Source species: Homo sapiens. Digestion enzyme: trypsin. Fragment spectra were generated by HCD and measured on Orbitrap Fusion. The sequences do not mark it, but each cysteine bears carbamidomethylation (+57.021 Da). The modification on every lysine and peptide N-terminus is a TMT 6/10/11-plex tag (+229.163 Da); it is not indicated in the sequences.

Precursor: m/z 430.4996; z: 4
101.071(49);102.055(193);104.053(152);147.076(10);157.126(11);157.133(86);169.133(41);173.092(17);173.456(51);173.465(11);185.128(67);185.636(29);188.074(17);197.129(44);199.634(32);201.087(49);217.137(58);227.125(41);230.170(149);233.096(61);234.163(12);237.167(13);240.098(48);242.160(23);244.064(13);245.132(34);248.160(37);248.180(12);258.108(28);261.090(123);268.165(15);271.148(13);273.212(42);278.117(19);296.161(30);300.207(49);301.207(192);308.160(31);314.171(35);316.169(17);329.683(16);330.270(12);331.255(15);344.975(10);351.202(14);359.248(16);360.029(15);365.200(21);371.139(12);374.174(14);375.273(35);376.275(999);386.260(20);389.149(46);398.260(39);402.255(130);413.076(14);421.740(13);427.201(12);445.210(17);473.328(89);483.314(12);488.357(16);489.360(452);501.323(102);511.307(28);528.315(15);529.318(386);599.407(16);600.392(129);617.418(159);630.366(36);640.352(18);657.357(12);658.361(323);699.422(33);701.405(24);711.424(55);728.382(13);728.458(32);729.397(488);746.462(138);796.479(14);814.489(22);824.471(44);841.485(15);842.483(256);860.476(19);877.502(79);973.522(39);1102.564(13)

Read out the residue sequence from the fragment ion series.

The 4+ precursor ion, m/z 430.4996, has neutral mass 1717.969 Da.

Series: y; read from: C-terminus; start: water plus a proton (19.018):
y1 376.275: +357.257 = K(+229.16)
y2 489.360: +113.085 = L/I
y3 617.418: +128.058 = Q
y4 746.462: +129.044 = E
y5 877.502: +131.040 = M
From the last y ion to the whole peptide (MH+): 841.47 = a stretch of undetermined residues

b ions: N-terminus first, starting mass one proton (1.007):
b1 301.207: +300.200 = A with the terminal +229.16
b3 529.318: +228.111 = tentatively D + L/I, or E + V, or M + P, order unknown
b4 658.361: +129.043 = E
b5 729.397: +71.036 = A
b6 842.483: +113.086 = L/I
b7 973.522: +131.039 = M
b8 1102.564: +129.042 = E
From the final b ion to the full peptide (MH+, water subtracted): 598.40 = a stretch of undetermined residues

Putting the steps together: A{228.111}EALMEQLK. This is not a full sequence. L = Leu or Ile.

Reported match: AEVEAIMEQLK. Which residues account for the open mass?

- EV: calculated 228.111, observed 228.111
Its calculated mass is 1717.969 Da, and the precursor gives 1717.969.

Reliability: 99%
Annotation:
y1 376.275
y2 489.360
y3 617.418
y4 746.462
y5 877.502
b1 301.207
b3 529.318
b4 658.361
b5 729.397
b6 842.483
b7 973.522
b8 1102.564
y1-NH3 359.248
y3-H2O 599.407
y3-NH3 600.392
y5-NH3 860.476
b3-H2O 511.307
b4-H2O 640.352
b6-H2O 824.471
a1 273.212
a2 402.255
a3 501.323
a4 630.366
a5 701.405
a6 814.489
internal-AI-CO 157.133
internal-EA-CO 173.092
internal-AI 185.128
internal-EA 201.087
internal-IM-CO 217.137
internal-ME-CO 233.096
internal-EQ-H2O 240.098
internal-IM 245.132
internal-EQ 258.108
internal-ME 261.090
internal-EAI-H2O 296.161
internal-EAI 314.171
internal-AIM 316.169
internal-MEQ-H2O 371.139
internal-IME 374.174
internal-MEQ 389.149
internal-EAIM 445.210
immonium Q 101.071
immonium E 102.055
immonium M 104.053
tag ion 230.170